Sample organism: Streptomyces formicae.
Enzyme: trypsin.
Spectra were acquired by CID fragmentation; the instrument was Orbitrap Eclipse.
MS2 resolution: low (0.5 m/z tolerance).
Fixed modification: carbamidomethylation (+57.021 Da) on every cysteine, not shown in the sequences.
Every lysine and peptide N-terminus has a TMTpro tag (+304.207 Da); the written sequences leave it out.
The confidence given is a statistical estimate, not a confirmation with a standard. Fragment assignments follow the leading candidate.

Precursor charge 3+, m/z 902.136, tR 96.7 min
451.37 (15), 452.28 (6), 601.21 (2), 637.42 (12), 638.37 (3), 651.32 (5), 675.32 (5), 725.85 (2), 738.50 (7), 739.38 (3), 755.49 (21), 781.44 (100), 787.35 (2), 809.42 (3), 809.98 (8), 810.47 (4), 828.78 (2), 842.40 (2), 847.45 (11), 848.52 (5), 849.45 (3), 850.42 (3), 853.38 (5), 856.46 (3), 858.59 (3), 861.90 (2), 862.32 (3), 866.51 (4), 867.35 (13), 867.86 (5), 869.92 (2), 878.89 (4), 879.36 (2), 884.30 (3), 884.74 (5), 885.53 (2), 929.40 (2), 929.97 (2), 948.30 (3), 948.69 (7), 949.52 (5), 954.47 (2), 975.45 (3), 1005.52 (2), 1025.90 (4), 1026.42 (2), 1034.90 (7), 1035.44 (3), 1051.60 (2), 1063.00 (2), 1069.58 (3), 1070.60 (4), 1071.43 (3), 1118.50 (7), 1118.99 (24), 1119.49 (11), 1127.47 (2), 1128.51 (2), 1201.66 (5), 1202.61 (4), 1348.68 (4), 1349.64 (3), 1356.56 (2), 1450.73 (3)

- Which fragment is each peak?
  451.37 y1 +K; 637.42 y2 +W; 738.50 y3 +T; 954.47 y5 +SE; 1069.58 y6 +D; 651.32 b3 +MTN; 847.45 b5 +PV; 1005.52 b7 +TG; 1201.66 b9 +PV; 1348.68 b10 +F; 1051.60 y6-H2O; 1118.99 b17-H2O 2+ or b17-NH3 2+; 452.28 y1 isotope; 638.37 y2 isotope; 739.38 y3 isotope; 848.52 b5 isotope; 1202.61 b9 isotope; 1349.64 b10 isotope

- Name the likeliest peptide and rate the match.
  MTNPVTGPVFTWDSETWK (99%)